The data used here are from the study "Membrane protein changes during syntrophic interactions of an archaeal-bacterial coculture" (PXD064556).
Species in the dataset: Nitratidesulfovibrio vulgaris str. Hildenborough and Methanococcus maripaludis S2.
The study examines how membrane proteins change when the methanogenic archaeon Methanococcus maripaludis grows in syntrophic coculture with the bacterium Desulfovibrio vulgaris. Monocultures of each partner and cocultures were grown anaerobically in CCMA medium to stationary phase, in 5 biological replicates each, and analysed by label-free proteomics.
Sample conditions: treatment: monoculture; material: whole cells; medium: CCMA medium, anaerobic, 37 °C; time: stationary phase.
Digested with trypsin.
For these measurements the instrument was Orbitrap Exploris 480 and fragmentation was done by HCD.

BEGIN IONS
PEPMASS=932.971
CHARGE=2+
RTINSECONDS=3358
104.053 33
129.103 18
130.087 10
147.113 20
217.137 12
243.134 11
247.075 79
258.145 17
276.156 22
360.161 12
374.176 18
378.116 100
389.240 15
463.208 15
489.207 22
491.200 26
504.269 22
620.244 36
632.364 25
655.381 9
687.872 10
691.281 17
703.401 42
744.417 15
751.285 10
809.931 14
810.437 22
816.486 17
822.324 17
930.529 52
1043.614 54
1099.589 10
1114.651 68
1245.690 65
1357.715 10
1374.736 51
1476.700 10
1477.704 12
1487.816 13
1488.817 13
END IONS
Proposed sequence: MDMLEMALNIAKDIEK
Confidence: near certain
Not ruled out: none
Modifications: none
Molecular formula: C79H137N19O26S3
Calculated monoisotopic mass: 1863.9144 Da
Share of listed intensity explained: 95%
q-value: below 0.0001
Species: Methanococcus maripaludis
Order not fixed by the main ion series: M1-D2
Peak assignments:
ion	m/z
y1	147.11
y2	276.16
y3	389.24
y4	504.27
y5	632.36
y6	703.40
y7	816.49
y8	930.53
y9	1043.61
y10	1114.65
y11	1245.69
y12	1374.74
y12++	687.87
y13	1487.82
y13++	744.42
y14++	809.93
b2	247.08
b3	378.12
b4	491.20
b5	620.24
b6	751.29
b7	822.32
b13	1476.70
y1-H2O	129.10
y1-NH3	130.09
y2-H2O	258.15
y12-NH3	1357.72
a4	463.21
int LE	243.13
int DML	360.16
int MLE	374.18
int DMLE	489.21
M immonium	104.05
y14++ isotope	810.44
b13 isotope	1477.70
y13 isotope	1488.82